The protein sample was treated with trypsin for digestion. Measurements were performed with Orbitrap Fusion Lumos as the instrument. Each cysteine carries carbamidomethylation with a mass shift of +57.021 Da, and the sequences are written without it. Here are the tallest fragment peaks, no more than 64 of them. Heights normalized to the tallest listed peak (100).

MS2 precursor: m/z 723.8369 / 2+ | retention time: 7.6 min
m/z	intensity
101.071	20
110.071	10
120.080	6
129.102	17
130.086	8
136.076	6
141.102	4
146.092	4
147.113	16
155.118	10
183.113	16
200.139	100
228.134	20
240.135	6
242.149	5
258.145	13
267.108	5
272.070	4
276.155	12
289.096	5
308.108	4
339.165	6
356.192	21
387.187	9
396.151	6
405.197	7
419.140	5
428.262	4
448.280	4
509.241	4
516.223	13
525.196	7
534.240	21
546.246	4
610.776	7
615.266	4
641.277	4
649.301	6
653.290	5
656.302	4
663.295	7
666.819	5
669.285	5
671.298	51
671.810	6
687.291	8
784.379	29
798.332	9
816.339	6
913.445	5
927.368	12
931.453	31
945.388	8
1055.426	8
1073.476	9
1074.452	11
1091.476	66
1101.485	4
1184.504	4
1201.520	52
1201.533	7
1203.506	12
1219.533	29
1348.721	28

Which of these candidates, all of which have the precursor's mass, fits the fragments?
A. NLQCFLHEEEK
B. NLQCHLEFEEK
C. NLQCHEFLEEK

A

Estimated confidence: 99%
Assigned peaks: y1+ = 147.113, y2+ = 276.155, y3+ = 405.197, y4+ = 534.240, y5+ = 671.298, y6+ = 784.379, y7+ = 931.453, y8+ = 1091.476, y8++ = 546.246, y9+ = 1219.533, y10++ = 666.819, b2+ = 228.134, b3+ = 356.192, b4+ = 516.223, b5+ = 663.295, b7+ = 913.445, y1-H2O+ = 129.102, y1-NH3+ = 130.086, y2-H2O+ = 258.145, y3-H2O+ = 387.187, y5-H2O+ = 653.290, y8-H2O+ = 1073.476, y8-NH3+ = 1074.452, y9-H2O+ = 1201.533, b3-NH3+ = 339.165, a2+ = 200.139, int LQ = 242.149, int HE = 267.108, int QC = 289.096, int CF = 308.108, int HEE = 396.151, int HEEE = 525.196, Imm-Q = 101.071, Imm-H = 110.071, Imm-F = 120.080